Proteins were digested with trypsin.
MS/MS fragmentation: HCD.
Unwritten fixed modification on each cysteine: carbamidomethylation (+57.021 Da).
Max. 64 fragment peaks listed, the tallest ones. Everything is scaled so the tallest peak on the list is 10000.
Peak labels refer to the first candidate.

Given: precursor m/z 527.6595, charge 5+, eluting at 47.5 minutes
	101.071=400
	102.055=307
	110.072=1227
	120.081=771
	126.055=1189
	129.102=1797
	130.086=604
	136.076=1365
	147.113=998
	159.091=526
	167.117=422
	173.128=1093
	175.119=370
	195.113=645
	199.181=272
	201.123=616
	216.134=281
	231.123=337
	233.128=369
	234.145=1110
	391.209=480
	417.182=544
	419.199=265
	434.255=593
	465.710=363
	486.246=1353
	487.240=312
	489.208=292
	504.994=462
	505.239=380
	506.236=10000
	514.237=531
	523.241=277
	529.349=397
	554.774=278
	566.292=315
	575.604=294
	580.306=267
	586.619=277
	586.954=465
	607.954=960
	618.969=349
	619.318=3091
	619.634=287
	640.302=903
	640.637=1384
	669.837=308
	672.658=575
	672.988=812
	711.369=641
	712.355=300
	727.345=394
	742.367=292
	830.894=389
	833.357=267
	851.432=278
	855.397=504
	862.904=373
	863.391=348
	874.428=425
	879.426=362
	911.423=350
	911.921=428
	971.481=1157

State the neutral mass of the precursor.
Subtract 1.00728 from the m/z and multiply the result by 5: 2633.261 Da.

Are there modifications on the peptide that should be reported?
Yes. Mods: oxidation on M10.

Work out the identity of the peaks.
y1 +K at 147.113, y2 +S at 234.145, y4 +SI at 434.255, y6 +YN at 711.369, y7 +Y at 874.428, y8 +P at 971.481, y8++ at 486.246, y9++ +H at 554.774, y14++ at 862.904, y14+++ at 575.604, y15++ +P at 911.423, y15+++ at 607.954, y16+++ +P at 640.302, y17+++ +P at 672.658, b3 +RSF at 391.209, b4 +D at 506.236, b5 +I at 619.318, y1-H2O at 129.102, y1-NH3 at 130.086, y2-H2O at 216.134, y15-CH4SO++ at 879.426, b4-NH3 at 489.208, internal PP-CO at 167.117, internal SI-CO at 173.128, internal PP at 195.113, internal SI at 201.123, immonium E at 102.055, immonium H at 110.072, immonium F at 120.081, immonium Y at 136.076, y16+++ M+1 at 640.637, y17+++ M+1 at 672.988, y15++ M+1 at 911.921

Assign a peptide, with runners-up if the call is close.
RSFDIPPPPM[Oxidation]DEKHPYYNSISK (0.99)

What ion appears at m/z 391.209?
Ion: b3. m/z: 391.209. Corresponds to the first 3 residues (RSF), charge 1+.

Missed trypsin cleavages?
2 in total, after R1 and K13.